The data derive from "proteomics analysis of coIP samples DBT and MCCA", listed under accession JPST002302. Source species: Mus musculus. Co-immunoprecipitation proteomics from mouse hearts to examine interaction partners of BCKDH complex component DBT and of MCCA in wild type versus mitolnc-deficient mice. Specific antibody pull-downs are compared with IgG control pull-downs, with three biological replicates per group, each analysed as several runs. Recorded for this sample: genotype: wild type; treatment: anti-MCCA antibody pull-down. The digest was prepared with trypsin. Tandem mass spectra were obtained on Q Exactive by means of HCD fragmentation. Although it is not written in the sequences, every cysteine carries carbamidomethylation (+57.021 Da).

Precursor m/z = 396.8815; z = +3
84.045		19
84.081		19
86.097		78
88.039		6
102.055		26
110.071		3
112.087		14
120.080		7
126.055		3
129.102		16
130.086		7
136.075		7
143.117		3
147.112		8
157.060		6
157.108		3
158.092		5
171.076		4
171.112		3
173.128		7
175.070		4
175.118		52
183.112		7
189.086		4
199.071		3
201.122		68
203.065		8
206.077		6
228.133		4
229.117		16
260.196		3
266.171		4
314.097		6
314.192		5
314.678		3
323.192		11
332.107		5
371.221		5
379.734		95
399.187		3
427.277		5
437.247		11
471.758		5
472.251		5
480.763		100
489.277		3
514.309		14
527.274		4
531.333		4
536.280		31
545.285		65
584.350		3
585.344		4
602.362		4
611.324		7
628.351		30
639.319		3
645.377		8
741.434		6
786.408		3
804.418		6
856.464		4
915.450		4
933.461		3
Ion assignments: 84.045 (E-H2O immonium); 86.097 (L/I immonium); 88.039 (D immonium); 102.055 (E immonium); 112.087 (R-NH3 immonium); 157.108 (y1-H2O+); 158.092 (y1-NH3+); 175.070 (internal SD-CO); 175.118 (y1+); 201.122 (a2+); 203.065 (internal SD); 228.133 (internal IN); 229.117 (b2+); 266.171 (y4++); 314.097 (internal ESD-H2O); 314.192 (y2-NH3+); 314.678 (y5-NH3++); 323.192 (y5++); 332.107 (internal ESD); 371.221 (y6-NH3++); 379.734 (y6++); 427.277 (y3-NH3+); 437.247 (y7++); 471.758 (y8-H2O++); 472.251 (y8-NH3++); 480.763 (y8++); 514.309 (y4-NH3+); 531.333 (y4+); 536.280 (y9-H2O++); 545.285 (y9++); 628.351 (y5-NH3+); 645.377 (y5+); 741.434 (y6-NH3+); 856.464 (y7-NH3+)
Top candidate: VESDINSLRR
Certainty: toss-up
Lower-ranked matches: VESDINSIRR (toss-up)
Leucine and isoleucine cannot be told apart here.
Precursor neutral mass: 1187.623 Da